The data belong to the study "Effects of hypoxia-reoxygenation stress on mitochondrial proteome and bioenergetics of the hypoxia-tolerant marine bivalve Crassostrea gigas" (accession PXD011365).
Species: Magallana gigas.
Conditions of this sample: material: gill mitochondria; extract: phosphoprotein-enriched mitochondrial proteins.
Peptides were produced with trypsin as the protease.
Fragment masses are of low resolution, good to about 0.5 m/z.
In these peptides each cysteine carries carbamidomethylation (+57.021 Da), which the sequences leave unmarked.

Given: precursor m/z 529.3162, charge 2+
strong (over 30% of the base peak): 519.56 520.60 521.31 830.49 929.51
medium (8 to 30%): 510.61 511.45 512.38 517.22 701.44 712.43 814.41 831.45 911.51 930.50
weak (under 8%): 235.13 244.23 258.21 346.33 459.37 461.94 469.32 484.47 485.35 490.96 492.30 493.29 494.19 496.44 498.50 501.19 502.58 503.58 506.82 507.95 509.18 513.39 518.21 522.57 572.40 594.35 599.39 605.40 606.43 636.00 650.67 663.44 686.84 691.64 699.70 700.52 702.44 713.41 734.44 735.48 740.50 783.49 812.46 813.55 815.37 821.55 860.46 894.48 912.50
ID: KVEELLAQK
Confidence in the match: 99%
Alternatives: n/a
Mods: none
Theoretical neutral mass: 1056.6179 Da
Cleavages seen: 8 of 8
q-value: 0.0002
Peaks accounted for: [(258.21, "y2-17"), (346.33, "y3"), (459.37, "y4"), (469.32, "b4-17"), (520.60, "precursor-18^2+"), (572.40, "y5"), (599.39, "b5"), (701.44, "y6"), (702.44, "y6 isotope"), (712.43, "b6"), (713.41, "b6 isotope"), (783.49, "b7"), (812.46, "y7-18"), (830.49, "y7"), (831.45, "y7 isotope"), (894.48, "b8-17"), (911.51, "b8"), (929.51, "y8"), (930.50, "y8 isotope")]